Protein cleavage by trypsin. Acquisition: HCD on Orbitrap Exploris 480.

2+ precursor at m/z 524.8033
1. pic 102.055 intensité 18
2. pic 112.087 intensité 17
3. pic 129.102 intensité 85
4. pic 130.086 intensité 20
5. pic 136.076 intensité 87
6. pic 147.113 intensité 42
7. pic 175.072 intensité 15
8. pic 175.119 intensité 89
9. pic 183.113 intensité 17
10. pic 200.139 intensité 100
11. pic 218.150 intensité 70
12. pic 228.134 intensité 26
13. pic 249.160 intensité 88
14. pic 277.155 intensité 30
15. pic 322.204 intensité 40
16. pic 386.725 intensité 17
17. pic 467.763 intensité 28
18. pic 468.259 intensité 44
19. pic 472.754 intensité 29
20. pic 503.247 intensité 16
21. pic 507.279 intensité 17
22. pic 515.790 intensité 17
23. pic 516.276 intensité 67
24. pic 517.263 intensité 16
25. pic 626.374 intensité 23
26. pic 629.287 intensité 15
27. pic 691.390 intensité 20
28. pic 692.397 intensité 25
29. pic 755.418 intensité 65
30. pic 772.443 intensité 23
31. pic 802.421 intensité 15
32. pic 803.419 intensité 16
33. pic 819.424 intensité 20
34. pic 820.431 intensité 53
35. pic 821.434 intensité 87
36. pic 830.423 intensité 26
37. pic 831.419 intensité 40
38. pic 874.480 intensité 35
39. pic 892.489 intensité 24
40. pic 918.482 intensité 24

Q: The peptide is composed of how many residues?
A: Number of residues: 8.

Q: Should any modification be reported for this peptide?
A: No, none.

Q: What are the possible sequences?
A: LYENVVRR (0.90)

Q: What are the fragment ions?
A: 175.119 = y1, 322.204 = y5²⁺, 772.443 = y6, 386.725 = y6²⁺, 468.259 = y7²⁺, 277.155 = b2, 874.480 = b7, 626.374 = y5-NH3, 755.418 = y6-NH3, 918.482 = y7-NH3, 249.160 = a2, 515.790 = precursor-H2O²⁺, 102.055 = immonium E, 112.087 = immonium R-NH3, 136.076 = immonium Y